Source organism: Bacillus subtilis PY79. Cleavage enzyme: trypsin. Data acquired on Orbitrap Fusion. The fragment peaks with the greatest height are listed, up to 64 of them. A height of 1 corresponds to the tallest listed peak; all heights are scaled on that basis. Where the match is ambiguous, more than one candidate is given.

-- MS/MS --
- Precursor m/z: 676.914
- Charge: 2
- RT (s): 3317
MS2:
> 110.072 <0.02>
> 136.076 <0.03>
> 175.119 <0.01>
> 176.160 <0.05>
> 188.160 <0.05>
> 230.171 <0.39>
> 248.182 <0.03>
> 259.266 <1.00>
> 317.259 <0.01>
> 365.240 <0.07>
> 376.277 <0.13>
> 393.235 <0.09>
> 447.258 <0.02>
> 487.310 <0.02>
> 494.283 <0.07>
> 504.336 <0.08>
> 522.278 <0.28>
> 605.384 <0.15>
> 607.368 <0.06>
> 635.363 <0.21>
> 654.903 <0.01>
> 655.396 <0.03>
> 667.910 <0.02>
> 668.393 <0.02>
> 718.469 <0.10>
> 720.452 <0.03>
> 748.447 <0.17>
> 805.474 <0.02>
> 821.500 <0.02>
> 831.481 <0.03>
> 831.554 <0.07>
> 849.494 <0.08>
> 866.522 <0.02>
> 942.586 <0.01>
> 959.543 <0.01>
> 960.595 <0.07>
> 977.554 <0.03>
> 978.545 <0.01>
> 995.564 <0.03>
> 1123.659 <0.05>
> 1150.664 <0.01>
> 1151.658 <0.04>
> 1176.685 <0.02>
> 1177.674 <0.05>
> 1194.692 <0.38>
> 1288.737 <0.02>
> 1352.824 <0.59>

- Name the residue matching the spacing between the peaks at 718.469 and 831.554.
  The interval measures 113.085 and matches leucine or isoleucine (L/I), residue mass 113.084.

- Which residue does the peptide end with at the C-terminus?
  K (lysine).

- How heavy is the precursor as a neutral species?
  Evaluating 2 × (m/z − 1.00728) gives 1351.813 Da.

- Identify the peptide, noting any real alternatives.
  (+229.16)-YELLTQK(+229.16)
Probability: 0.99

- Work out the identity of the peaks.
  imm. Y at 136.076; intact tag at 230.171; a1 at 365.240; y1 at 376.277; b1 at 393.235; y2-NH3 at 487.310; a2 at 494.283; y2 at 504.336; b2 at 522.278; y3 at 605.384; a3 at 607.368; b3 at 635.363; precursor-H2O²⁺ at 667.910; y4 at 718.469; a4 at 720.452; b4 at 748.447; a5 at 821.500; b5-H2O at 831.481; y5 at 831.554; b5 at 849.494; y6-H2O at 942.586; b6-H2O at 959.543; y6 at 960.595; b6 at 977.554; precursor at 1352.824

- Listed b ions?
  b1, b2, b3, b4, b5 and b6.